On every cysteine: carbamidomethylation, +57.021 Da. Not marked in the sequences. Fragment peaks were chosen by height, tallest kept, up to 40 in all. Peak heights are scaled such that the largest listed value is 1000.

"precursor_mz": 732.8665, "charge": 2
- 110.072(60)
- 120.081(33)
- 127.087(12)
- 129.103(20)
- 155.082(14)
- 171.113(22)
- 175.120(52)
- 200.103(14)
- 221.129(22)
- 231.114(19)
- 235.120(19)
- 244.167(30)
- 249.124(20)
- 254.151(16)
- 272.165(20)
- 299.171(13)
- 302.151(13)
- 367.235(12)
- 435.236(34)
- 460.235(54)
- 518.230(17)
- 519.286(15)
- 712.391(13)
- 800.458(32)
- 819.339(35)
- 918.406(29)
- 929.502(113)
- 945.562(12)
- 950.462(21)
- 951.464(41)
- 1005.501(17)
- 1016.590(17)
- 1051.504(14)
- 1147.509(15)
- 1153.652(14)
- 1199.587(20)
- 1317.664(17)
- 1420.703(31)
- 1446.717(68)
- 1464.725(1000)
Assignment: FTATDEALRPMGR
Chance of being right: 99%
Molecular formula: C62H101N19O20S; Share of listed intensity explained: 71%; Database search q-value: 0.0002; From protein: DNA gyrase subunit A (gyrA2, A0ABY3Z2N0); Location: 701-713; Taxon: Streptomyces rimosus; Observed mass: 1463.718 Da
Annotated peaks:
m/z 120.081: F immonium
m/z 175.120: y1+
m/z 221.129: a2+
m/z 231.114: b2-H2O+
m/z 249.124: b2+
m/z 302.151: b3-H2O+
m/z 460.235: y4+
m/z 518.230: b5-H2O+
m/z 712.391: y6-NH3+
m/z 800.458: y7+
m/z 929.502: y8+
m/z 1005.501: b9+
m/z 1199.587: y11-NH3+
m/z 1317.664: y12+
m/z 1464.725: precursor+

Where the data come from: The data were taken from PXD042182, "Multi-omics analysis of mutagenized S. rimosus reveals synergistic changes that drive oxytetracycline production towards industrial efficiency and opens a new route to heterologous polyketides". The sample analysed here came from Streptomyces rimosus subsp. rimosus. The enzyme used for digestion was trypsin. The experiment used Q Exactive HF as its mass spectrometer. These are deconvoluted peaks, so an ion of higher charge, the precursor included, can appear at its 1+ m/z.